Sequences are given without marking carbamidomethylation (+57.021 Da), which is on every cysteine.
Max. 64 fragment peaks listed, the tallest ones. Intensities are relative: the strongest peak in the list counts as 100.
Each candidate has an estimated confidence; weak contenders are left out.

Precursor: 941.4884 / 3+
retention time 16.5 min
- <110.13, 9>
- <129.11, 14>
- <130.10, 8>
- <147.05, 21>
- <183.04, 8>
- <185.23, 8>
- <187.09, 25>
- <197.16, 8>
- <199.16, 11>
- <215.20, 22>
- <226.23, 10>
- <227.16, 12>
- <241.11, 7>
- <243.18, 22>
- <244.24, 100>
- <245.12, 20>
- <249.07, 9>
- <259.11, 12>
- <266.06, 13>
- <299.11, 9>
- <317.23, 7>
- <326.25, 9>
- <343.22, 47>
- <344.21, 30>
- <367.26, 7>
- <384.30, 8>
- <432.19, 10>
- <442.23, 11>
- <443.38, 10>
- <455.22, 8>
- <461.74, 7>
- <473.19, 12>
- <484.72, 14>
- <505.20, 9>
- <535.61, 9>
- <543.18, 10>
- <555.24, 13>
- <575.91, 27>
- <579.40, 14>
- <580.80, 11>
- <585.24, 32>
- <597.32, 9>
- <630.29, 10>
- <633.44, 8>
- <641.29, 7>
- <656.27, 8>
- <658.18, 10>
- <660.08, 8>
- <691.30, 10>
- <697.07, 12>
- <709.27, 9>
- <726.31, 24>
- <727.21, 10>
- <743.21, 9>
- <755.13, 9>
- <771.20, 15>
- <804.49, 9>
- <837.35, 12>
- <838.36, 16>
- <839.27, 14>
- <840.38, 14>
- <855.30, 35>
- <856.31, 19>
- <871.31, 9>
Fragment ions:
* 244.24 = y2
* 343.22 = y3
* 855.30 = b7
* 585.24 = b10++
* 726.31 = b6
* 147.05 = y1
* 856.31 = b7 M+1
* 838.36 = b7-NH3
* 484.72 = b8++
* 129.11 = y1-H2O
* 555.24 = y5
* 837.35 = b7-H2O
* 227.16 = b2 or y2-NH3
* 199.16 = a2
* 442.23 = y4
* 727.21 = b6 M+1
* 709.27 = b6-NH3
* 633.44 = y13-H2O++
* 641.29 = b11++
* 241.11 = b4++
Top hit: EPRPMDELVTLEEADGGSDILLVVPK [90%]
Calculated mass: 2821.4419 Da | Precursor mass error: +0.5 ppm | Intensity explained: 45% | Cleavages seen: 11 of 25 | Measured neutral mass: 2821.443 Da | Order not shown by the fragments: E1-P4, M5-D6, V9-T10, E12-L21

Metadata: Digestion of the proteins employed trypsin. Instrument = Orbitrap Fusion Lumos. MS2 resolution: low (0.5 m/z tolerance).